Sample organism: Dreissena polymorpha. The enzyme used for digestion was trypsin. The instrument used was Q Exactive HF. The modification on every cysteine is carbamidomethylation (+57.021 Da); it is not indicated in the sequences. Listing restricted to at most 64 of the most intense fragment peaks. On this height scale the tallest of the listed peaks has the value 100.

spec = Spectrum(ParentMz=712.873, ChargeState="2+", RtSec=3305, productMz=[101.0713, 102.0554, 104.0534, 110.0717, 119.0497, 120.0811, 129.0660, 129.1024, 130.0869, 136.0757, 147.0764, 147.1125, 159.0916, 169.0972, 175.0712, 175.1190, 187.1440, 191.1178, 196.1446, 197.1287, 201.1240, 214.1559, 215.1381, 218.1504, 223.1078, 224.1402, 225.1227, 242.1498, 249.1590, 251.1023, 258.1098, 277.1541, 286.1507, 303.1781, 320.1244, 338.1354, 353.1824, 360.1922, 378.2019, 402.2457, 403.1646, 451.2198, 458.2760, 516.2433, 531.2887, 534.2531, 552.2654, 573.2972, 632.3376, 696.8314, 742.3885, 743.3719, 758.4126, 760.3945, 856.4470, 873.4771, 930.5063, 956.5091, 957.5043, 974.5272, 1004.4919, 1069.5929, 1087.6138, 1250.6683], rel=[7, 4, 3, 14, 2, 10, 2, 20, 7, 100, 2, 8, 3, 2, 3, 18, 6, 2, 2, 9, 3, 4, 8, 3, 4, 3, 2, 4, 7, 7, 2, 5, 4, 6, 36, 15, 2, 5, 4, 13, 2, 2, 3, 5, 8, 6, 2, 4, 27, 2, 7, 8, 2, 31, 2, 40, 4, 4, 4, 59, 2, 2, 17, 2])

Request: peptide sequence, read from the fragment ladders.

For precursor m/z 712.873 and charge 2+: neutral mass 1423.731 Da.

y ladder, starting at 19.018 for water plus a proton, read from the C-terminus:
y1 175.1190: +156.1012 = R
y2 303.1781: +128.0591 = Q
y3 402.2457: +99.0676 = V
y4 531.2887: +129.0430 = E
y5 632.3376: +101.0489 = T
y6 760.3945: +128.0569 = Q
y7 873.4771: +113.0826 = L/I
y8 974.5272: +101.0501 = T
y9 1087.6138: +113.0866 = L/I
y10 1250.6683: +163.0545 = Y
What remains between the final y ion and the whole peptide (MH+)? 174.07 = tentatively S + S

Starting from a proton (1.007), the b series reads from the N-terminus:
b2 175.0712: +174.0639 = tentatively S + S
b3 338.1354: +163.0642 = Y
b4 451.2198: +113.0844 = L/I
b5 552.2654: +101.0456 = T

Combined: (174.0639 Da)YLTLQTEVQR. These steps give only the mass of each gap. L = Leu or Ile.

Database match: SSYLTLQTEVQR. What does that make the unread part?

- SS: calculated 174.064, observed 174.0639
Total: 1423.731 Da calculated, 1423.731 Da from the precursor.

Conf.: 99%
Peaks accounted for:
101.0713 → imm. Q
102.0554 → imm. E
136.0757 → imm. Y
147.0764 → a2
175.0712 → b2
175.1190 → y1
187.1440 → int. LT-CO
197.1287 → int. LT-H2O
214.1559 → int. LQ-CO
215.1381 → int. LT
223.1078 → int. SY-CO
242.1498 → int. LQ
249.1590 → int. YL-CO
251.1023 → int. SY
277.1541 → int. YL
286.1507 → y2-NH3
303.1781 → y2
320.1244 → b3-H2O
338.1354 → b3
360.1922 → int. YLT-H2O
378.2019 → int. YLT
402.2457 → y3
451.2198 → b4
531.2887 → y4
534.2531 → b5-H2O
552.2654 → b5
632.3376 → y5
742.3885 → y6-H2O
743.3719 → y6-NH3
760.3945 → y6
856.4470 → y7-NH3
873.4771 → y7
956.5091 → y8-H2O
957.5043 → y8-NH3
974.5272 → y8
1069.5929 → y9-H2O
1087.6138 → y9
1250.6683 → y10